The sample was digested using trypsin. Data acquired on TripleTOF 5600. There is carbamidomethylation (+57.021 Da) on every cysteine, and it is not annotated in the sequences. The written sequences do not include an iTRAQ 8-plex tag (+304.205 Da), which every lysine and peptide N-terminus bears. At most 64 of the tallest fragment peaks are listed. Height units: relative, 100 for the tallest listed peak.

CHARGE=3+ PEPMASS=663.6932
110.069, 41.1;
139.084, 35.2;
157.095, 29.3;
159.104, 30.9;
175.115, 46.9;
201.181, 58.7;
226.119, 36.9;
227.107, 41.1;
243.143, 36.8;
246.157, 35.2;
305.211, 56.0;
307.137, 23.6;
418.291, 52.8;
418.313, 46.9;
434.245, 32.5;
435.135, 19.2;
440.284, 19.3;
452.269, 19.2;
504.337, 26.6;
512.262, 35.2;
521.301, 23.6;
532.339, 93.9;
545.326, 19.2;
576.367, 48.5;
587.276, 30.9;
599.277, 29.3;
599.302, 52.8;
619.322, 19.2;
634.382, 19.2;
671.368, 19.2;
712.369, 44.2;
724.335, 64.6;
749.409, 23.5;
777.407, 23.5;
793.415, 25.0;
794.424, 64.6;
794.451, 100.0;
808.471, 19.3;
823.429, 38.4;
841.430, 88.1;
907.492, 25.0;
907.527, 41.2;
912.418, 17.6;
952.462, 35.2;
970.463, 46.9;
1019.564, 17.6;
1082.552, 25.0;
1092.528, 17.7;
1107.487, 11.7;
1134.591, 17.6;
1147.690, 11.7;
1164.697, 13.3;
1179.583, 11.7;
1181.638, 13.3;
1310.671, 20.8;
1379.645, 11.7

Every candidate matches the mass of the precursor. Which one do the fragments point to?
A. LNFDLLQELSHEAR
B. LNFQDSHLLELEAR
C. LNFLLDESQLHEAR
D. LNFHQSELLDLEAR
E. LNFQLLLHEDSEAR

The answer is LNFDLLQELSHEAR, option A. b and y ions matched to peaks: 10 for A, 4 for B, 6 for C, 4 for D and 4 for E.

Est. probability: 99%
Fragment ions:
b2+	532.34
y7+	841.43
b4+	794.42
cleaved tag	305.21
b1+	418.29
y6+	712.37
b5+	907.53
imm. H	110.07
y2+	246.16
y4+	512.26
y8-NH3+	952.46
a2+	504.34
y9+	1082.55
b4-NH3+	777.41
y11+	1310.67